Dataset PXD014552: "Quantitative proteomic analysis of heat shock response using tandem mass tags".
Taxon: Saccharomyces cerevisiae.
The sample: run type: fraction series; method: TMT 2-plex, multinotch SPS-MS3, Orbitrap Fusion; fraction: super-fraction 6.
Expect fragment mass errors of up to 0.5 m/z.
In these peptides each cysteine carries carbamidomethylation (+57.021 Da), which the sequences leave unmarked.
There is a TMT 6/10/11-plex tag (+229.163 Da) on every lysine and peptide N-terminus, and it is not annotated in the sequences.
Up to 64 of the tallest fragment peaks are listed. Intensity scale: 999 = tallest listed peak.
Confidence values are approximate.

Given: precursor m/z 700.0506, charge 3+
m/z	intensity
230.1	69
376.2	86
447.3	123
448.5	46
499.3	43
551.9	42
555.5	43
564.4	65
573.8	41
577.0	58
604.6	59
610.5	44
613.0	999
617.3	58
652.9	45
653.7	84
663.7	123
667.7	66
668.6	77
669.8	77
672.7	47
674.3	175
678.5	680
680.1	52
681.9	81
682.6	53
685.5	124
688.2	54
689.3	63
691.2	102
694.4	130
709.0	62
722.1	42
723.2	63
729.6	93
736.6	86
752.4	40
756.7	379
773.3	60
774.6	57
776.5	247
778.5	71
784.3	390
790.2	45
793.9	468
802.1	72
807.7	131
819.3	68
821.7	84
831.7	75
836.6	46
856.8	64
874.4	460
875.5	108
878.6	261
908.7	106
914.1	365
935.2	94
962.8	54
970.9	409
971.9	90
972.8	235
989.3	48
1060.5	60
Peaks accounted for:
- 617.3: y5
- 674.3: y6
- 773.3: y7
- 874.4: y8
- 989.3: y9
- 1060.5: y10
- 878.6: y17++
- 499.3: b3
- 555.5: b9++
- 613.0: b10++
- 663.7: b11++
- 821.7: b14++
- 914.1: b16++
- 962.8: b17++
- 752.4: b5-NH3
- 694.4: p-H2O+++
- 875.5: y8 13C
Call: IGVNRVGIADTVGCANPR - 99%
PTMs: only the fixed ones; Formula: C85[13C]4H153N28[15N]O27S; Theoretical neutral mass: 2097.1316 Da; Mass error: -0.8 ppm; Order not fixed by the main ion series: G2-V3, N4-I8, A15-N16